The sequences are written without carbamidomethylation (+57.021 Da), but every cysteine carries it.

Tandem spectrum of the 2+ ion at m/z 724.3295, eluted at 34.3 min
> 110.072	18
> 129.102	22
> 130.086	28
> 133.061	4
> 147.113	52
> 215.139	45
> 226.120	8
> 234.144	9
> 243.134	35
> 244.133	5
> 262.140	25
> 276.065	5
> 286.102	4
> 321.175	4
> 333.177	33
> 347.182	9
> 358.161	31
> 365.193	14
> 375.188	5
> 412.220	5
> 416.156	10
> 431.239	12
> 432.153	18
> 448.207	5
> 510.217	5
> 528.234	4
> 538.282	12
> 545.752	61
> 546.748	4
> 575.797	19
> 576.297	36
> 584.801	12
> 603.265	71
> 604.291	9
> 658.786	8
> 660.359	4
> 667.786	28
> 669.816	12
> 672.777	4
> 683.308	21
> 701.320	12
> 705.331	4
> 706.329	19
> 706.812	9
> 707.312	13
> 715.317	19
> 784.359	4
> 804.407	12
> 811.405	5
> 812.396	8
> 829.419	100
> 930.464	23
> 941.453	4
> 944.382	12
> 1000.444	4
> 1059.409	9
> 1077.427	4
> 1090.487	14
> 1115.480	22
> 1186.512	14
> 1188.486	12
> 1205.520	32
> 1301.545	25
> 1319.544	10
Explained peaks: 829.419 is y7 | 603.265 is y10++ | 545.752 is y9++ | 147.113 is y1 | 215.139 is a2 | 243.134 is b2 | 333.177 is y3 | 1205.520 is y10 | 358.161 is b3 | 667.786 is y11++ | 130.086 is y1-NH3 | 1301.545 is b11 | 262.140 is y2 | 930.464 is y8 | 1115.480 is b9 | 129.102 is y1-H2O | 683.308 is int. PQRDAD | 715.317 is p-H2O++ | 1186.512 is b10 | 1090.487 is y9 | 1188.486 is y10-NH3 | 812.396 is y7-NH3 | 658.786 is y11-H2O++ | 226.120 is int. PQ | 276.065 is int. DC | 448.207 is y4 | 811.405 is y7-H2O | 1000.444 is b8
Sequences that fit: {"LEDCTPQRDADK": "almost certain"}
Modified residues: only the fixed ones
Calculated monoisotopic mass: 1446.6409 Da
Precursor mass error: +2.4 ppm
Bond coverage: 9 of 11
Observed mass: 1446.644 Da
Order not shown by the fragments: P6-R8

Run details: Organism: Homo sapiens. The sample: material: colorectal tissue, microdissected cells (FFPE); clinical group: cancer. The digestion used trypsin. The experiment used HCD for fragmentation.